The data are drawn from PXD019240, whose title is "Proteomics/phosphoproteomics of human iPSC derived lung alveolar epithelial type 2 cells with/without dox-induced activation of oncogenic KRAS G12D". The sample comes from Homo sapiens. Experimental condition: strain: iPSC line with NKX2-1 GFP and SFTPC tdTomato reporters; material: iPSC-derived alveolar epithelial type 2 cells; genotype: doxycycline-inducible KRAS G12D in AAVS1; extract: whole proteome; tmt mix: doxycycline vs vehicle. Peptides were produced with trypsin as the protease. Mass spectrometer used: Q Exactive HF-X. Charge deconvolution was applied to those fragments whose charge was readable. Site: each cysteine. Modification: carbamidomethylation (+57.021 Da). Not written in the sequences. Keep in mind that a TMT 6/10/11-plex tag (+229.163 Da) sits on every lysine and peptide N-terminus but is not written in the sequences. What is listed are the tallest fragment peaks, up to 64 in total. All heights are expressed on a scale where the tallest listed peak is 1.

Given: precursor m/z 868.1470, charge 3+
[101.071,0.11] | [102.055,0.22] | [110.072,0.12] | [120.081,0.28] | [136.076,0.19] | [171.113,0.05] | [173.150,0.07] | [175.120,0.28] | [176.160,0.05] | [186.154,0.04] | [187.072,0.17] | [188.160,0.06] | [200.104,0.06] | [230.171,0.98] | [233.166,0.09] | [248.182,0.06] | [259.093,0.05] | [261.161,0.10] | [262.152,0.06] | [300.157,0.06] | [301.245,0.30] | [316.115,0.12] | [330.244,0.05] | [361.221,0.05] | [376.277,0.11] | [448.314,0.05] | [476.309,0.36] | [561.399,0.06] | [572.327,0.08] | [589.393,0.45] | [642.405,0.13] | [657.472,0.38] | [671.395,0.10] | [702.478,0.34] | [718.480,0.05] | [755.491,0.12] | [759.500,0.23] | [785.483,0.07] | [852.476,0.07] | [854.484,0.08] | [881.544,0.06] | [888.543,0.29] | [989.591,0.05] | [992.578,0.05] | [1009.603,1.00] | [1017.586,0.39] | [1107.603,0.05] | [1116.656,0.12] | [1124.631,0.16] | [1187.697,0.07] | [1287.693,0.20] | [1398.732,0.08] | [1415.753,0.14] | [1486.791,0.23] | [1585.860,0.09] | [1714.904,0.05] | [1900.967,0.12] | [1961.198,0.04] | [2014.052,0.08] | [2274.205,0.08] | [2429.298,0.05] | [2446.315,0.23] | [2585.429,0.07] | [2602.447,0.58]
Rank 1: VFLLGEEVAQYDGAYKVSR
Estimated confidence: 0.99
PTMs: only the fixed ones
Intensity explained: 81%
Bond coverage: 17 of 18
Precursor neutral mass: 2601.419 Da
Assignments: 1009.603 y7; 230.171 cleaved tag; 2602.447 prec; 589.393 b3; 1017.586 b7; 476.309 b2; 702.478 b4; 301.245 a1; 888.543 b6; 175.120 y1; 120.081 imm F; 759.500 b5; 1486.791 y11; 102.055 imm E; 1287.693 y9; 136.076 imm Y; 187.072 internal GE; 1124.631 y8; 1415.753 y10; 1900.967 y15; 316.115 internal GEE; 1116.656 b8; 101.071 imm Q; 261.161 internal FL; 233.166 internal FL-CO; 1585.860 y12; 2274.205 y18; 1398.732 y10-NH3; 2014.052 y16; 1187.697 b9; 561.399 a3; 881.544 y5; 262.152 y2; 300.157 internal LGE; 200.104 internal AQ; 171.113 internal LG; 259.093 internal EE; 992.578 y7-NH3; 1107.603 y8-NH3; 448.314 a2; 989.591 a7; 1714.904 y13; 718.480 y4; 361.221 y3